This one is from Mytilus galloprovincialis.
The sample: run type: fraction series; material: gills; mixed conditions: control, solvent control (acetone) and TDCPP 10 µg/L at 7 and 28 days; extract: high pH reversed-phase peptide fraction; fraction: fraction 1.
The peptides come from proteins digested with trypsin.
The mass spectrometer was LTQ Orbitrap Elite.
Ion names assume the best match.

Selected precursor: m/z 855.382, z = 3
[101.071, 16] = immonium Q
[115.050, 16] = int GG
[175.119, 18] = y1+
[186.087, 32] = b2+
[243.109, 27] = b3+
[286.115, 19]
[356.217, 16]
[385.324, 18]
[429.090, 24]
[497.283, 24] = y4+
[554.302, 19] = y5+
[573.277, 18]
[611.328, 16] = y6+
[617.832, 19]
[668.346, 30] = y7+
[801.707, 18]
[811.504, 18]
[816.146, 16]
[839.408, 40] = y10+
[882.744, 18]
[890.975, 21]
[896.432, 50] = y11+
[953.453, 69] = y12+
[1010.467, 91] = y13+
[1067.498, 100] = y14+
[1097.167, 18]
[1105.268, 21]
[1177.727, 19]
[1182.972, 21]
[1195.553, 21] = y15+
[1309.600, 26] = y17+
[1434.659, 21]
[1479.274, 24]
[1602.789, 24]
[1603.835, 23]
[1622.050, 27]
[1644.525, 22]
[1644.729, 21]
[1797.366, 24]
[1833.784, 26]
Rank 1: GQGAGAGAGTGGGGGQGGGGQGGGGGGGGGGPPQR - 0.90
Modified residues: none
Molecular formula: C97H154N42O41
Share of listed intensity explained: 54%
Cleavages seen: 14 of 34
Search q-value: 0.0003
Protein's organism: Mytilus galloprovincialis
Precursor neutral mass: 2563.124 Da